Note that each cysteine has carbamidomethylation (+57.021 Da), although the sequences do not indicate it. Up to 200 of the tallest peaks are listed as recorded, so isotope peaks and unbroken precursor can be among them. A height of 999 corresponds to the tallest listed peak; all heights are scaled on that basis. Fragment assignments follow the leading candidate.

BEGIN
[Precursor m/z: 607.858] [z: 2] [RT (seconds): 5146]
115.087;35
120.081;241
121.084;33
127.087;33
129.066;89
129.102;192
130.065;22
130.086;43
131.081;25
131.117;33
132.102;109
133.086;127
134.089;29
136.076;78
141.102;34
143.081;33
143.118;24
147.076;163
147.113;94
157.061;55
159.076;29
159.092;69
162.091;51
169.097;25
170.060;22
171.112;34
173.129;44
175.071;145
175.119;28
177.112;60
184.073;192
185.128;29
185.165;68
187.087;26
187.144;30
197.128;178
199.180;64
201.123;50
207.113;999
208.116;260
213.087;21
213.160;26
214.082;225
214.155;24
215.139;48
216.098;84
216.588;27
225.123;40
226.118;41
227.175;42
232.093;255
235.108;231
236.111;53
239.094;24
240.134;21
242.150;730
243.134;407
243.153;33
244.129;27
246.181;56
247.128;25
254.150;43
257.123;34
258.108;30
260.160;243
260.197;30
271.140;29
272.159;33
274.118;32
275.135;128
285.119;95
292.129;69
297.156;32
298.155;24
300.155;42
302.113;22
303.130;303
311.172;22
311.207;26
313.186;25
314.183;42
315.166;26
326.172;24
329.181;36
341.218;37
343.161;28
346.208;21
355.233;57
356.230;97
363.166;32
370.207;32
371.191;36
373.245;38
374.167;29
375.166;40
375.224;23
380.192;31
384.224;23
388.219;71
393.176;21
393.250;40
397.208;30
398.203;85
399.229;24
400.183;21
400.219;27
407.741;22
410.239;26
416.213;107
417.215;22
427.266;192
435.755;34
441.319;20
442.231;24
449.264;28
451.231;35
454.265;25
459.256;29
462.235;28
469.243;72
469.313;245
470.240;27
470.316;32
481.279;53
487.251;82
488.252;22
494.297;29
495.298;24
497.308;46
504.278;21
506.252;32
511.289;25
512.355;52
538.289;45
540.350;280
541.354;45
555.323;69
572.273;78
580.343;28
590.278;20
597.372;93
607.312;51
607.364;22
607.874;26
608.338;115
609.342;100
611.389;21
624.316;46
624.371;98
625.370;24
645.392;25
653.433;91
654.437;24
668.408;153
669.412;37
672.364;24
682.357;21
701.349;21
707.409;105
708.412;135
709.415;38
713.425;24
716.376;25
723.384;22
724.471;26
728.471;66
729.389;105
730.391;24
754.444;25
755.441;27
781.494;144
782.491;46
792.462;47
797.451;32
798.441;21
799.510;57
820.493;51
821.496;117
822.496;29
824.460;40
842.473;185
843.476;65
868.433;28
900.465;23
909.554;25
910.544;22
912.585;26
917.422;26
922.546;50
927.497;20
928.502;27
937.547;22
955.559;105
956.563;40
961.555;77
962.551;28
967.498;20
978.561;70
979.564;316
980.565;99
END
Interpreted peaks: y1+ (132.102); a2+ (147.076); b2-H2O+ (157.061); b2+ (175.071); b3-H2O+ (214.082); internal SGA (216.098); b3+ (232.093); y2-H2O+ (242.150); y2-NH3+ (243.134); y2-H2O+ M+1 (243.153); y2+ (260.160); a4+ (275.135); b4-H2O+ (285.119); b4+ (303.130); internal GALA (313.186); internal SGAL (329.181); y3-H2O+ (355.233); y3+ (373.245); a5+ (388.219); b5-H2O+ (398.203); b5+ (416.213); b5+ M+1 (417.215); internal LAK[GG] (427.266); a6+ (459.256); b6-H2O+ (469.243); internal K[GG]LI (469.313); internal K[GG]LI M+1 (470.316); b6+ (487.251); b6+ M+1 (488.252); internal LAK[GG]L (540.350); internal LAK[GG]L M+1 (541.354); internal K[GG]LIQ (597.372); y5+ (728.471); b7+ (729.389); b7+ M+1 (730.391); y6+ (799.510); b8-H2O+ (824.460); b8+ (842.473); b8+ M+1 (843.476); y7+ (912.585); b9-H2O+ (937.547); b9+ (955.559); b9+ M+1 (956.563)
Sequence: SSGALAK[GG]LIQI
Conf.: confident
Formula: C53H95N15O17 | Backbone bonds with an ion: 9 of 10 | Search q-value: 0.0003 | From protein: glutathione peroxidase (A0A0F7SSF3) | Residues: 95-105 | Organism: Phaffia rhodozyma

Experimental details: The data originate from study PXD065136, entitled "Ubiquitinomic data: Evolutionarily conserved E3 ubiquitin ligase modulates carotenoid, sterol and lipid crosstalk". Sample species: Phaffia rhodozyma. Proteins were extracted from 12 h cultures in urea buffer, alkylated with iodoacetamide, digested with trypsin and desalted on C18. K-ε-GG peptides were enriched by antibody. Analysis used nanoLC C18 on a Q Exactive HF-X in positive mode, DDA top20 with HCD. Experimental condition: strain: CBS 6938; material: cells; time: 12 h culture; extract: K-ε-GG ubiquitin remnant peptide enrichment. The proteins were cleaved with trypsin. Spectra from Q Exactive HF-X, fragmentation method HCD.